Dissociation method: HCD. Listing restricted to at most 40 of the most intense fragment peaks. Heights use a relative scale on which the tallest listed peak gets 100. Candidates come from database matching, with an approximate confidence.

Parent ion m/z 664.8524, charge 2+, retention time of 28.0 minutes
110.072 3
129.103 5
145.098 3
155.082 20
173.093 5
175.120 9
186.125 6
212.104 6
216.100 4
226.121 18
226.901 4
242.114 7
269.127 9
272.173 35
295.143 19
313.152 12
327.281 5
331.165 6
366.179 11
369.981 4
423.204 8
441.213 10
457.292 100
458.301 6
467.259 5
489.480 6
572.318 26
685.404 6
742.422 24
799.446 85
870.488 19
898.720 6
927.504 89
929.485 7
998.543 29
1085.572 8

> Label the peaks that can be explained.
175.120 (y1+), 272.173 (y2+), 457.292 (y4+), 572.318 (y5+), 685.404 (y6+), 742.422 (y7+), 799.446 (y8+), 870.488 (y9+), 927.504 (y10+), 998.543 (y11+), 1085.572 (y12+), 173.093 (b2+), 331.165 (b4+), 155.082 (b2-H2O+), 226.121 (b3-H2O+), 313.152 (b4-H2O+), 441.213 (b6-H2O+), 145.098 (a2+), 186.125 (int. GK), 216.100 (int. SAG)

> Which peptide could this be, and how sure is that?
{"ATASAGAGGIDGKPR": "99%"}